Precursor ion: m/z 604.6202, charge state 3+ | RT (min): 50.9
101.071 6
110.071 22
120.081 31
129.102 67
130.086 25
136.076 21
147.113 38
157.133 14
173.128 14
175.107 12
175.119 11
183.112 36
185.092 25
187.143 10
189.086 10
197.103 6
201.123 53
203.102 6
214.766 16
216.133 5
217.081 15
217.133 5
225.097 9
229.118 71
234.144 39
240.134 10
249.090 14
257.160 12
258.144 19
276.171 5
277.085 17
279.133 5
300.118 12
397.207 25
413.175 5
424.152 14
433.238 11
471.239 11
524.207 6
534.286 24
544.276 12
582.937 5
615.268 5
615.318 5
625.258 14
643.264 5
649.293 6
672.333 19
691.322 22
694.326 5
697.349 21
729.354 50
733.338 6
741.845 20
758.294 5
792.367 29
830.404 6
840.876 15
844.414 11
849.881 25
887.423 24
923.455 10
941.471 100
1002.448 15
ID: LDTTSESHPFYTGTQK
Certainty: 99%
Other contenders: n/a
Elemental formula: C79H118N20O29
Mass error: +0.8 ppm
Fragment matches: Q immonium 101.071, H immonium 110.071, F immonium 120.081, y1-H2O 129.102, y1-NH3 130.086, Y immonium 136.076, y1 147.113, int(TT-CO) 175.107, int(TT-H2O) 185.092, int(TS) 189.086, int(SH-CO) 197.103, a2 201.123, int(TT) 203.102, int(DT) 217.081, int(SH) 225.097, b2 229.118, y2-H2O 257.160, y2-NH3 258.144, y4 433.238, y8++ 471.239, y5 534.286, y12++ 691.322, y6 697.349, y13-NH3++ 733.338, y13++ 741.845, y14++ 792.367, y15-H2O++ 840.876, y7 844.414, y15++ 849.881, y8-H2O 923.455, y8 941.471

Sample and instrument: Enzymatic digestion was performed using trypsin. The peptides were measured on Q Exactive HF.